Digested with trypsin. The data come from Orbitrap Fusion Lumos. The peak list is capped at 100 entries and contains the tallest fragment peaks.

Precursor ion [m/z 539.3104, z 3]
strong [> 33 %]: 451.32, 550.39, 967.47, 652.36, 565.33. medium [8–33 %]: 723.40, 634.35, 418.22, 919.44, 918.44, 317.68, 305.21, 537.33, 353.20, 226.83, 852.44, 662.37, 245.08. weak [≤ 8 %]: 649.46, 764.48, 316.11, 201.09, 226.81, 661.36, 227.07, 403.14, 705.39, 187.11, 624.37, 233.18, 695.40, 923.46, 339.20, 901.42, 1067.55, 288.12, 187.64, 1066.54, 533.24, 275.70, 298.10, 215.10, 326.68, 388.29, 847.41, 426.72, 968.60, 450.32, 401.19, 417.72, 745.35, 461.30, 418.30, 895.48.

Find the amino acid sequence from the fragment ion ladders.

A neutral mass of 1614.909 Da follows from the precursor at m/z 539.3104 with charge 3+.

For the y series, read from the C-terminus and start from water plus a proton (19.018):
y1 451.32: +432.30 = K(+304.21)
y2 550.39: +99.07 = V
y3 649.46: +99.07 = V
y4 764.48: +115.02 = D
Taking the last y ion from MH+ leaves 851.44 = residues not identified by this step

b ladder as read from the N-terminus, with a proton (1.007) as the base:
b2 565.33: +564.32 = possibly L/I + M(+15.99), or P + Y, after taking off the terminal +304.21
b3 652.36: +87.03 = S
b4 723.40: +71.04 = A
b5 852.44: +129.04 = E
b6 967.47: +115.03 = D
b7 1066.54: +99.07 = V
From the final b ion to the full peptide (MH+, water subtracted): 531.37 = possibly K(+304.21) + V

Putting the steps together: [gap 564.32]SAEDVVK[TMTpro]. This is not a full sequence.

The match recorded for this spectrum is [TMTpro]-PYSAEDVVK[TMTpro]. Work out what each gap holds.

564.32 Da is [TMTpro]-PY, whose residues add up to 564.323.
Its calculated mass is 1614.911 Da, and the precursor gives 1614.909.

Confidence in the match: confident, 99%
Assignments: {"451.32": "y1", "550.39": "y2", "967.47": "b6", "652.36": "b3", "565.33": "b2", "723.40": "b4", "634.35": "b3-H2O", "305.21": "intact tag", "537.33": "a2", "852.44": "b5", "245.08": "ED internal", "649.46": "y3", "764.48": "y4", "316.11": "AED internal", "201.09": "AE internal", "227.07": "ED-H2O internal", "403.14": "SAED internal", "705.39": "b4-H2O", "187.11": "DV-CO internal", "624.37": "a3", "695.40": "a4", "288.12": "SAE internal", "1066.54": "b7", "275.70": "y2(2+)", "298.10": "AED-H2O internal", "215.10": "DV internal"}